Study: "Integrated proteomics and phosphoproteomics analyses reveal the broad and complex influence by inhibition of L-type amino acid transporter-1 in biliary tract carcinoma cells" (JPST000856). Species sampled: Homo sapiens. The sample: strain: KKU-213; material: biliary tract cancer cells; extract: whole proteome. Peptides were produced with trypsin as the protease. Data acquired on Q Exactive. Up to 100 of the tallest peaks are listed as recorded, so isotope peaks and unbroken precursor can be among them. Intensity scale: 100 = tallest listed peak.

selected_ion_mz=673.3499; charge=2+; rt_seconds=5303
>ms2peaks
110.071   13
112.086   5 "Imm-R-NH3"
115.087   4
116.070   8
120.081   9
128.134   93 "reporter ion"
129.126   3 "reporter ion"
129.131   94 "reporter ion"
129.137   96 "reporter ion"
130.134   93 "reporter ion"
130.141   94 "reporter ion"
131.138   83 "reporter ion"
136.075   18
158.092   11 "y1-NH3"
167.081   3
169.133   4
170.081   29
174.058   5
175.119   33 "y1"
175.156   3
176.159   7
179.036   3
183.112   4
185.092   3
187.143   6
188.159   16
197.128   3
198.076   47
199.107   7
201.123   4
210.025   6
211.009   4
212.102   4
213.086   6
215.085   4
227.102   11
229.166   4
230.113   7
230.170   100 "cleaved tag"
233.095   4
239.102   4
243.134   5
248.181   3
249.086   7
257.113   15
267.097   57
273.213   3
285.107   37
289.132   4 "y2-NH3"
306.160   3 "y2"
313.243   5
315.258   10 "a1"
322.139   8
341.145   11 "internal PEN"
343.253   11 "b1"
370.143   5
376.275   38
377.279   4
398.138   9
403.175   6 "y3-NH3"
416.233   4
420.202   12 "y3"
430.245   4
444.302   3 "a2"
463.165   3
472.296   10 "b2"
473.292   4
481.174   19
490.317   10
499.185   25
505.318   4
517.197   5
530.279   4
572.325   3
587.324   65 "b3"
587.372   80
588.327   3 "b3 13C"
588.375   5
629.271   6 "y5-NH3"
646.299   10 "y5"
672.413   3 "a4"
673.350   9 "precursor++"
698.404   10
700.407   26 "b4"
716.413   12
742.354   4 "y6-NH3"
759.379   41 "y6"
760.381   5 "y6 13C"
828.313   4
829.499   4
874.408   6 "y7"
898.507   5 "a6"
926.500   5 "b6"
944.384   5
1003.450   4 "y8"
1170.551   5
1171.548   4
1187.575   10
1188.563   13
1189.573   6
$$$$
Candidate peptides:
#1 (+229.16)-LEDLPENMR	0.99
Modifications: a TMT 6/10/11-plex tag on the N-terminus
Molecular formula: C54[13C]4H97N14[15N]O19S
Calculated mass: 1344.6910 Da
Bonds covered: 7 of 8
Organism: Homo sapiens